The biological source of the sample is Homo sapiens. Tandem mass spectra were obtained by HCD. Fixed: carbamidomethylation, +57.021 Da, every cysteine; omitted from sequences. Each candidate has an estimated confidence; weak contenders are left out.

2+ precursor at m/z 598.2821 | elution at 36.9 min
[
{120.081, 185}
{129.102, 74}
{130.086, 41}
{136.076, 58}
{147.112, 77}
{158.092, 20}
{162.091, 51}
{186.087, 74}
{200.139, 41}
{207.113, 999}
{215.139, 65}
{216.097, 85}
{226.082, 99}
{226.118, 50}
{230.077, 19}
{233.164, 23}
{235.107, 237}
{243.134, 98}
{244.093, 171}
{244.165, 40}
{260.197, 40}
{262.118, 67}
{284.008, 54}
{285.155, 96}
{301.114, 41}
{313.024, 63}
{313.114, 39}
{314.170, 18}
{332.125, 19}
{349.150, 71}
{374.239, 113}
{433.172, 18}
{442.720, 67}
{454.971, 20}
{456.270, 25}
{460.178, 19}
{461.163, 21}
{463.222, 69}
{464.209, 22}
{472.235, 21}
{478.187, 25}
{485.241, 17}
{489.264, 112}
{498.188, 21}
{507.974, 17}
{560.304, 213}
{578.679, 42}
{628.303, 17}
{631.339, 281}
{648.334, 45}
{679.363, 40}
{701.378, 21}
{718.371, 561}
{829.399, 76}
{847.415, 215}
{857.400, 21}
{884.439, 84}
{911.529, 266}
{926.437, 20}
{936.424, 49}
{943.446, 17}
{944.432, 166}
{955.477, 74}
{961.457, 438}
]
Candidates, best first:
1) SFNESAADNLK [0.99]
Modified residues: none; Monoisotopic mass: 1194.5517 Da; Matched intensity: 72%; Organism: Homo sapiens; Precursor neutral mass: 1194.550 Da; Order taken from the database: S1-F2
Interpreted peaks: 207.113 [a2]; 718.371 [y7]; 961.457 [y9]; 631.339 [y6]; 235.107 [b2]; 847.415 [y8]; 560.304 [y5]; 120.081 [Imm-F]; 244.093 [internal NE]; 944.432 [y9-17]; 374.239 [y3]; 489.264 [y4]; 226.082 [internal NE-18]; 216.097 [internal NE-28]; 147.112 [y1]; 829.399 [y8-18]; 129.102 [y1-18]; 349.150 [b3]; 262.118 [internal FN]; 301.114 [internal ADN]; 130.086 [y1-17]; 260.197 [y2]; 478.187 [b4]; 472.235 [y4-17]; 461.163 [b4-17]; 460.178 [b4-18]; 332.125 [b3-17]; 230.077 [internal DN]; 943.446 [y9-18]